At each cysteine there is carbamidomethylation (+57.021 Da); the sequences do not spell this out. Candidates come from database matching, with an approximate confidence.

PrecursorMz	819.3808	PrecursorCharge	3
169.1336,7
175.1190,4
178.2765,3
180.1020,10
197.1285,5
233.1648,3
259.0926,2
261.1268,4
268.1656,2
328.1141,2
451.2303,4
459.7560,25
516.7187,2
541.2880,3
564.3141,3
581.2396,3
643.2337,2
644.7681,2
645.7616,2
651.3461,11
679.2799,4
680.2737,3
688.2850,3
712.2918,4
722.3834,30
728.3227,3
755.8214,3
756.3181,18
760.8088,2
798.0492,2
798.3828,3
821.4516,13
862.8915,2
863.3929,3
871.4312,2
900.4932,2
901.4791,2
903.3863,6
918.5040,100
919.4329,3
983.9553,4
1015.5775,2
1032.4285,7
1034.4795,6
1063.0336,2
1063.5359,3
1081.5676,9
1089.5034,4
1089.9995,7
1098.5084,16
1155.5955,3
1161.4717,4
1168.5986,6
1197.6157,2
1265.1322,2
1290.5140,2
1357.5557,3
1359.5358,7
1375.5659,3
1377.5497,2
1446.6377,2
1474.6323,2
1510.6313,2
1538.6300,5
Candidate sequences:
1. LM[Oxidation]QTEIFEEESYPVASLFER plus a sodium ion in place of a proton (+21.982 Da), site not determined, 0.90
Taxon: Saccharomyces cerevisiae
Observed mass: 2455.121 Da
Ion assignments:
- 918.5040: y8
- 722.3834: y6
- 459.7560: y8 2+
- 1098.5084: y18 2+
- 821.4516: y7
- 651.3461: y5
- 1081.5676: y9
- 1089.9995: y18-NH3 2+
- 1034.4795: y17 2+
- 1168.5986: y10
- 197.1285: b2-CH4SO
- 1538.6300: b12
- 175.1190: y1
- 1089.5034: y18-H2O 2+
- 261.1268: b2
- 983.9553: y16 2+
- 451.2303: y3
- 1375.5659: b11
- 541.2880: y9 2+
- 798.3828: precursor-CH4SO 3+ isotope
- 919.4329: y15 2+
- 1357.5557: b11-H2O
- 863.3929: y14 2+ isotope
- 564.3141: y4
- 259.0926: int(EE)
- 862.8915: y14 2+
- 268.1656: int(PVA)
- 900.4932: y8-H2O
- 1510.6313: a12
- 1474.6323: b12-CH4SO
- 901.4791: y8-NH3
- 798.0492: precursor-CH4SO 3+

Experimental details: The sample was taken from Saccharomyces cerevisiae. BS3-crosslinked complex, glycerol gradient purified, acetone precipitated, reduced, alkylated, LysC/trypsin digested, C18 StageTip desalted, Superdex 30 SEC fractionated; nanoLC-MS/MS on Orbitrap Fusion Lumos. Sample details: run type: fraction series; material: purified MCM2-7 double hexamer-Sld3/Sld7 protein complex; treatment: BS3 crosslinking; dose: 5 mM BS3; extract: tryptic peptides, size exclusion enriched crosslinked peptides; fraction: SEC fraction 7. Enzyme used for proteolysis: trypsin. Tandem mass spectra were obtained on Orbitrap Fusion Lumos.